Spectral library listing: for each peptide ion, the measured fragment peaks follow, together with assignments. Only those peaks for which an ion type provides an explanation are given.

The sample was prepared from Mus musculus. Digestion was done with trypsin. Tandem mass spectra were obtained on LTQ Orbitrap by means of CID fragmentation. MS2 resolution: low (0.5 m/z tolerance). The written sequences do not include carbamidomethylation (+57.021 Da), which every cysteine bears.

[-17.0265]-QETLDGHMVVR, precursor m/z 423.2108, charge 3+
175.2:11 [y1+]
350.0:100 [y6++]
373.4:21 [y3+]
374.4:6 [y3+ iso1]
504.2:36 [y4+]
514.6:22 [y9++]
How sure: 0.90

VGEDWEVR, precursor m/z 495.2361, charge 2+
175.1:9 [y1+]
258.2:23 [a3+]
274.3:27 [y2+]
286.3:10 [b3+]
401.3:18 [b4+]
403.4:24 [y3+]
486.7:75 [precursor-H2O++]
571.5:9 [y4-H2O+]
587.4:16 [b5+]
589.4:23 [y4+]
704.5:37 [y5+]
716.5:100 [b6+]
717.4:14 [b6+ iso1]
890.5:21 [y7+]
How sure: 0.99

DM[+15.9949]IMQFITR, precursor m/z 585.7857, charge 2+
263.3:38 [b2+]
276.3:32 [y2+]
376.3:41 [b3+]
389.4:23 [y3+]
536.5:52 [y4+]
576.7:42 [precursor-H2O++]
635.4:11 [b5+]
664.6:60 [y5+]
665.5:27 [y5+ iso1]
795.5:100 [y6+]
796.6:41 [y6+ iso1]
895.5:19 [b7+]
908.7:53 [y7+]
909.7:28 [y7+ iso1]
How sure: 0.99

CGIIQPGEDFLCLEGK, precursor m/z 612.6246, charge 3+
204.2:18 [y2+]
331.3:22 [b3+]
333.3:18 [y3+]
444.4:28 [b4+]
446.3:26 [y4+]
554.4:24 [b5-H2O+]
559.3:47 [b10++]
572.3:89 [b5+]
573.2:34 [b5+ iso1]
606.4:17 [y5+]
633.1:100 [y11++]
719.6:66 [y6+]
720.5:24 [y6+ iso1]
726.6:19 [b7+]
817.3:18 [b14++]
845.8:38 [b15++]
866.5:36 [y7+]
867.5:19 [y7+ iso1]
970.6:40 [b9+]
971.6:25 [b9+ iso1]
981.6:37 [y8+]
1117.6:20 [b10+]
How sure: 0.99

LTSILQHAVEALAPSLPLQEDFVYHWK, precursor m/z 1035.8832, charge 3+
582.6:17 [b11++]
633.4:12 [y4+]
639.1:13 [b12++]
731.6:33 [y11++]
787.9:12 [y12++]
793.4:7 [b7+]
880.2:100 [y14++]
915.8:24 [y15++]
963.8:12 [b9+ or y16-NH3++]
1123.6:12 [y8+]
1157.1:7 [y20++]
1163.8:10 [b11+]
1178.7:7 [b22-H2O++]
1225.8:15 [y21++]
1251.5:11 [y9+]
1276.8:26 [b12+]
1277.9:21 [b12+ iso1]
1347.9:54 [b13+]
1348.8:51 [b13+ iso1]
1443.9:6 [y11-H2O+]
1461.7:60 [y11+]
1462.7:47 [y11+ iso1]
1480.4:9 [b26++]
1645.0:9 [b16+]
1646.1:6 [b16+ iso1]
1758.9:23 [y14+]
1760.0:18 [y14+ iso1]
How sure: 0.99